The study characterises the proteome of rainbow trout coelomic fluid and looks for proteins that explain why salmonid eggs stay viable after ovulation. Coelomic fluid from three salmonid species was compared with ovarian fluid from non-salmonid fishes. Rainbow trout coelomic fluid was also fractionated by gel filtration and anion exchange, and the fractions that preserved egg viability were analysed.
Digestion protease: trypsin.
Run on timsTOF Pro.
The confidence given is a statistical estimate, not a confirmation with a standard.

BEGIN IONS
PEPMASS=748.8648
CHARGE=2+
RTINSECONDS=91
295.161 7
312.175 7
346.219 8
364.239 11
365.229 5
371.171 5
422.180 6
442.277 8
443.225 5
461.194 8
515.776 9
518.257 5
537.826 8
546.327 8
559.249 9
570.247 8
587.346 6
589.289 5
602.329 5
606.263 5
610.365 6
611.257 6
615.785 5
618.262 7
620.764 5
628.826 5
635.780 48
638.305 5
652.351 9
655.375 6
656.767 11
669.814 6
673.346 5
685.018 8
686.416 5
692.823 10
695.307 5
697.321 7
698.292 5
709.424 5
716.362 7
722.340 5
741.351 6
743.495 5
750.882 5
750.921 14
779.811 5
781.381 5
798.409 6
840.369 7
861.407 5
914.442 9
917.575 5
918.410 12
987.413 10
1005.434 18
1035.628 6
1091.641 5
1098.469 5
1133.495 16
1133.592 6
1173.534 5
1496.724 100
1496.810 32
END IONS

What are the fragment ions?
312.18 (y2 +HR), 918.41 (y7), 1005.43 (y8 +S), 1133.50 (y9 +Q), 635.78 (y10²⁺ +H), 364.24 (b3 +LLH), 781.38 (b7), 987.41 (y8-H2O), 346.22 (b3-H2O), 1496.72 (precursor)

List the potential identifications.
{"LLHQSSDQEFHR": 0.99}